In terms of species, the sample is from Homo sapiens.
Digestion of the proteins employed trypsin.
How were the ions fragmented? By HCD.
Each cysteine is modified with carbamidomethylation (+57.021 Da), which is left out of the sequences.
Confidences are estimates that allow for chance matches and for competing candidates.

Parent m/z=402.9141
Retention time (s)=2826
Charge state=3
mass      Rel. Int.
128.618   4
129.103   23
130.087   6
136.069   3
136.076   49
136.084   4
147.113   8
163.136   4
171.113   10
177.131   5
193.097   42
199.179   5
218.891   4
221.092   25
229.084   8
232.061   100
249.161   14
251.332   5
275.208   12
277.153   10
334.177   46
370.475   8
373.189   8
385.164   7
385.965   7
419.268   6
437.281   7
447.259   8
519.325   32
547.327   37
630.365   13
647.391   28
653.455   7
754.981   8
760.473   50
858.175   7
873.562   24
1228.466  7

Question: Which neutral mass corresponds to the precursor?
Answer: 1205.720 Da, i.e. (m/z − 1.00728) × 3.

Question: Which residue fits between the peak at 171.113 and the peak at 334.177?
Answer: With a residue mass of 163.063, tyrosine (Y) matches the gap of 163.064.

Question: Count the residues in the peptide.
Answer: The peptide has 10 residues.

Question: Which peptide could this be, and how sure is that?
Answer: LGYLIQMLKK
Certainty: confident

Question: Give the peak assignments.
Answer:
129.103 y1-H2O
130.087 y1-NH3
136.076 imm. Y
147.113 y1
171.113 b2
193.097 GY-CO internal
221.092 GY internal
249.161 YL-CO internal
275.208 y2
277.153 YL internal
334.177 b3
373.189 IQM internal
419.268 a4
437.281 y7 2+
447.259 b4
519.325 y4
547.327 y9 2+
630.365 y5-NH3
647.391 y5
760.473 y6
873.562 y7

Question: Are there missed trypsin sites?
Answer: missed=1; after K9.

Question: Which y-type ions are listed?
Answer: y1, y2, y4, y5, y6, y7 and y9.

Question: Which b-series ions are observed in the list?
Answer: b2, b3 and b4.

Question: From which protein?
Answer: Ectonucleotide pyrophosphatase/phosphodiesterase family member 5 (ENPP5, Q9UJA9), residues 215 to 224.